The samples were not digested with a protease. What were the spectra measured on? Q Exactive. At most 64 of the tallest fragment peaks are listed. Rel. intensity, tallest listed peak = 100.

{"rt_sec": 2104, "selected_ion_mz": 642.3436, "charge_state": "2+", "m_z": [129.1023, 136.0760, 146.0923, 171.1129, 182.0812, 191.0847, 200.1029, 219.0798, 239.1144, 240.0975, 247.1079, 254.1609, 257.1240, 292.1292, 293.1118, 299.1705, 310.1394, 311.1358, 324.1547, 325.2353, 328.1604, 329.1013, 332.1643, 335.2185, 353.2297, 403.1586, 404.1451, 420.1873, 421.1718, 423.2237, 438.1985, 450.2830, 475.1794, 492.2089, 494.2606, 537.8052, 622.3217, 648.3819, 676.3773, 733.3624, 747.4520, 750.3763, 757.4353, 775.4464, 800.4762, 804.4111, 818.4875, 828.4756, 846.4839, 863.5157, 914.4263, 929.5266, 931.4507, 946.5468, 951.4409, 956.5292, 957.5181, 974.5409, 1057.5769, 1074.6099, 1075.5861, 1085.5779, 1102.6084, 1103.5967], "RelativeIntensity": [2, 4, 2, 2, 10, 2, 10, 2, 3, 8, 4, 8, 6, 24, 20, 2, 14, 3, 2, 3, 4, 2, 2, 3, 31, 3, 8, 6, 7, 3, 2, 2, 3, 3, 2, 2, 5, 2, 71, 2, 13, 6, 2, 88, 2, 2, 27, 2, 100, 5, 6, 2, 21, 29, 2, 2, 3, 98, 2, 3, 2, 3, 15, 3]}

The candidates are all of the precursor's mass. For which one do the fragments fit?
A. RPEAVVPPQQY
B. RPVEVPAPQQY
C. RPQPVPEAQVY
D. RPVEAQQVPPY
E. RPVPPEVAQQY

E
A count of matched b and y ions gives 7 for A, 9 for B, 3 for C, 5 for D and 12 for E.

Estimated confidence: 99%
Fragment assignments: 136.0760 [imm. Y] | 171.1129 [int VA] | 182.0812 [y(1)] | 200.1029 [int AQ] | 254.1609 [b(2)] | 257.1240 [int QQ] | 292.1292 [y(2)-H2O] | 293.1118 [y(2)-NH3] | 299.1705 [int VAQ] | 310.1394 [y(2)] | 324.1547 [int PPE] | 325.2353 [a(3)] | 328.1604 [int AQQ] | 335.2185 [b(3)-H2O] | 353.2297 [b(3)] | 420.1873 [y(3)-H2O] | 421.1718 [y(3)-NH3] | 423.2237 [int VPPE] | 438.1985 [y(3)] | 450.2830 [b(4)] | 492.2089 [y(4)-NH3] | 494.2606 [int PPEVA] | 622.3217 [int PPEVAQ] | 648.3819 [a(6)] | 676.3773 [b(6)] | 747.4520 [a(7)] | 757.4353 [b(7)-H2O] | 775.4464 [b(7)] | 818.4875 [a(8)] | 828.4756 [b(8)-H2O] | 846.4839 [b(8)] | 914.4263 [y(8)-NH3] | 931.4507 [y(8)] | 946.5468 [a(9)] | 956.5292 [b(9)-H2O] | 957.5181 [b(9)-NH3] | 974.5409 [b(9)] | 1074.6099 [a(10)] | 1085.5779 [b(10)-NH3] | 1102.6084 [b(10)]